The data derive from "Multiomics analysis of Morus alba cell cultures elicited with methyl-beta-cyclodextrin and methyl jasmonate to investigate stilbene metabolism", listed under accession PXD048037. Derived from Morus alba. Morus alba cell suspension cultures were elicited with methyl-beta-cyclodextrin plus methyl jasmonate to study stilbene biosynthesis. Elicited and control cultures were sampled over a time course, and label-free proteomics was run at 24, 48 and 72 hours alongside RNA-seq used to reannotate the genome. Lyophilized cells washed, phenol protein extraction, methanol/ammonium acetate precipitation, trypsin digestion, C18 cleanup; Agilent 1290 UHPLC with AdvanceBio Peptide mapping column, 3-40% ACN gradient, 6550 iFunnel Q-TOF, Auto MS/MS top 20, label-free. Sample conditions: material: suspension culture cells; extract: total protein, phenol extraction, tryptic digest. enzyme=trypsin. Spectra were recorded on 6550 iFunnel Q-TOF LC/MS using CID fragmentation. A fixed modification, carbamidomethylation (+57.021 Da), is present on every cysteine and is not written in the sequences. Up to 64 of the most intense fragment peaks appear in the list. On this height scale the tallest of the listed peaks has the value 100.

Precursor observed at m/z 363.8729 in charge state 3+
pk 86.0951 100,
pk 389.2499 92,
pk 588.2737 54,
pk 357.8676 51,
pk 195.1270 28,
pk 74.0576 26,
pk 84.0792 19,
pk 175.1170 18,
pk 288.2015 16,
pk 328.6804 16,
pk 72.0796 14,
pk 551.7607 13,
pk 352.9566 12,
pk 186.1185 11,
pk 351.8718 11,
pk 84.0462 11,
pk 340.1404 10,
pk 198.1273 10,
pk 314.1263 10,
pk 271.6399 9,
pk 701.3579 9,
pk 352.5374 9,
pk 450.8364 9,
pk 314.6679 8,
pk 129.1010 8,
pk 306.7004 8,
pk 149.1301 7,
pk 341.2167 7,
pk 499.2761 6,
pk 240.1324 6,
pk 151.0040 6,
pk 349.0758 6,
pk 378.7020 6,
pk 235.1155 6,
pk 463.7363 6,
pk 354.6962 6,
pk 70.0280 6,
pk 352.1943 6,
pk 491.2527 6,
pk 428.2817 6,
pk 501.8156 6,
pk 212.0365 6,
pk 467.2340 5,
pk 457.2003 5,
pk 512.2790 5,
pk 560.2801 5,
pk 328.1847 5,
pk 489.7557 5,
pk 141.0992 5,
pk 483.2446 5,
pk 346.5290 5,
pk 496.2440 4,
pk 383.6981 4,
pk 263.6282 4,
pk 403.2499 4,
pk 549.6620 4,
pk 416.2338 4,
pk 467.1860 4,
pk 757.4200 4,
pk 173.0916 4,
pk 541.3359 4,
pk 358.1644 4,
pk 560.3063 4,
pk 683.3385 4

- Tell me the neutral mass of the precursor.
  1088.597 Da, from (m/z − 1.00728) × 3.

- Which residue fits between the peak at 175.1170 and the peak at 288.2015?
  Gap of 113.0845 observed, consistent with residue mass 113.0841 for leucine or isoleucine (L/I).

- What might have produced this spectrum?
  KWTDGLTLR
Certainty: 98%

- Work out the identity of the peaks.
  y1 (175.12); y2 (288.20); y3 (389.25); y3++ (195.13); b3 (416.23); b5 (588.27); b6 (701.36); y5-H2O (541.34); y7-H2O (757.42); b6-H2O (683.34); a5 (560.28); p-H2O+++ (357.87); imm. K-NH3 (84.08); imm. L/I (86.10)

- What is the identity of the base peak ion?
  The ion at m/z 86.0951 is imm. L/I, corresponding to the immonium ion of leucine or isoleucine.

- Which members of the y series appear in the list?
  y1, y2 and y3.

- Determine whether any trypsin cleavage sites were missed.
  No cut occurred after K1, so the count is 1.

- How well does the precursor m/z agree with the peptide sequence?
  The calculated m/z equals 363.8732; accordingly, the error equals -0.9 ppm.